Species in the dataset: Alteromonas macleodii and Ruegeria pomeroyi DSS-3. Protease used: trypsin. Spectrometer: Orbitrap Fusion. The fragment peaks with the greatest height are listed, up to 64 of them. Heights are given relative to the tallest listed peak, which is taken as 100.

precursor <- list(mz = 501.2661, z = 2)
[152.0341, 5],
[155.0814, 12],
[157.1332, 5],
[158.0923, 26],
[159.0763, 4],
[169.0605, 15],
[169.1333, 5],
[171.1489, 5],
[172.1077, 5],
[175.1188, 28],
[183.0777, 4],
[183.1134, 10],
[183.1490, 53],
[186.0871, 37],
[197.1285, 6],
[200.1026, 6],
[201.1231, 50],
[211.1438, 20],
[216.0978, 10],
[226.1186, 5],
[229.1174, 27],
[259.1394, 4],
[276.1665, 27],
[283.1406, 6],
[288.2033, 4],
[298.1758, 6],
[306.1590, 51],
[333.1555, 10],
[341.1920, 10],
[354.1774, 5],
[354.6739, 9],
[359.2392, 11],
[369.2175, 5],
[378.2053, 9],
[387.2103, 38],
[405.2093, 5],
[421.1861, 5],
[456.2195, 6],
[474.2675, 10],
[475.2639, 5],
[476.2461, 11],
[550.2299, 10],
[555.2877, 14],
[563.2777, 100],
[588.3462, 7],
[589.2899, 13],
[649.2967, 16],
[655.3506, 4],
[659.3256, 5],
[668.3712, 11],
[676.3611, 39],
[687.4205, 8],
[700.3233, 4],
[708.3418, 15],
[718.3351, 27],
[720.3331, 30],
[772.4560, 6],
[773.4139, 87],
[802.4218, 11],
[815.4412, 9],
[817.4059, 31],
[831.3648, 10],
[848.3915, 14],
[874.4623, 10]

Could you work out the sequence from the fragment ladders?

Precursor m/z = 501.2661, charge = 2+, neutral mass = 1000.518 Da.

y-ion series, C-terminus onward, starting at 19.018 (water plus a proton):
y1 175.1188: +156.1010 = R
y2 276.1665: +101.0477 = T
y3 405.2093: +129.0428 = E
y4 476.2461: +71.0368 = A
y5 563.2777: +87.0316 = S
y6 676.3611: +113.0834 = L/I
y7 773.4139: +97.0528 = P
From the final y ion to the full peptide (MH+): 228.11 = a gap that fits D + L/I, or E + V, or M + P (order open)

From these steps alone: (228.11 Da)PLSAETR. Each L may be isoleucine.

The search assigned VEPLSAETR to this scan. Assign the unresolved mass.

The gap of 228.11 is VE, calculated 228.111.
Total: 1000.519 Da calculated, 1000.518 Da from the precursor.

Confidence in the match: 0.99
Explained peaks: 563.2777 = y5+, 773.4139 = y7+, 183.1490 = int. PL-CO, 201.1231 = a2+, 676.3611 = y6+, 387.2103 = y7++, 175.1188 = y1+, 229.1174 = b2+, 276.1665 = y2+, 158.0923 = y1-NH3+, 211.1438 = int. PL, 476.2461 = y4+, 378.2053 = y7-H2O++, 298.1758 = a3+, 405.2093 = y3+, 259.1394 = y2-NH3+, 159.0763 = int. SA
Likely co-fragmented peptide: NAFIVDGHK (2+, m/z 500.76): 186.0871 = b2+, 333.1555 = b3+, 341.1920 = y3+, 456.2195 = y4+, 555.2877 = y5+, 668.3712 = y6+, 815.4412 = y7+